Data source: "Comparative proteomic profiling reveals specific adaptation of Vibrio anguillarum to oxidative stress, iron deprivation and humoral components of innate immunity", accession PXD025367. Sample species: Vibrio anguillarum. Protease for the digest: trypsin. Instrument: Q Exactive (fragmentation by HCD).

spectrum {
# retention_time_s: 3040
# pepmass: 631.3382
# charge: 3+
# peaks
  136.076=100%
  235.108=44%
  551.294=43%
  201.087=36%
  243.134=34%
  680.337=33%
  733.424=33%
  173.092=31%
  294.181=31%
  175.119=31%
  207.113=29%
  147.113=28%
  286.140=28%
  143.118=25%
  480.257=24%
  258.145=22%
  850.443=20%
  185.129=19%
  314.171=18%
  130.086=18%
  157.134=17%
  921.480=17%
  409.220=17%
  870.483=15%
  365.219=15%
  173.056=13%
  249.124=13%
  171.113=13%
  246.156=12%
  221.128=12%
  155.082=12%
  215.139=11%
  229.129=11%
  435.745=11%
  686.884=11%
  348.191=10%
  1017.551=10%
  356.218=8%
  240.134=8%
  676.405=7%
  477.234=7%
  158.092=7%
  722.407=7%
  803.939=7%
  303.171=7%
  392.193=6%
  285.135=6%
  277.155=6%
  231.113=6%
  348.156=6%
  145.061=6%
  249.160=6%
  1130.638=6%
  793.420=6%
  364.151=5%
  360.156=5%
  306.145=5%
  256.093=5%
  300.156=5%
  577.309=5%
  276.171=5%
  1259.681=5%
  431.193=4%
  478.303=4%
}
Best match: DGIYALELFHGPTLAFK
Match confidence: very high
Elemental formula: C91H134N20O24 | Calculated mass: 1890.9880 Da | Mass error: +2.5 ppm | Matched intensity: 42% | Cleavages seen: 14 of 16
Peaks accounted for: {"130.086": "y1-NH3", "136.076": "imm Y", "145.061": "a2", "147.113": "y1", "173.056": "b2", "258.145": "a3", "276.171": "y2-H2O", "277.155": "y2-NH3", "286.140": "b3", "294.181": "y2", "314.171": "ALE internal", "348.191": "y3-NH3", "356.218": "LEL internal", "365.219": "y3", "431.193": "b4-H2O", "435.745": "y8++", "477.234": "YALE internal", "478.303": "y4", "676.405": "y6", "686.884": "y12++", "722.407": "y13++", "733.424": "y7", "803.939": "y14++", "870.483": "y8", "1017.551": "y9", "1130.638": "y10", "1259.681": "y11"}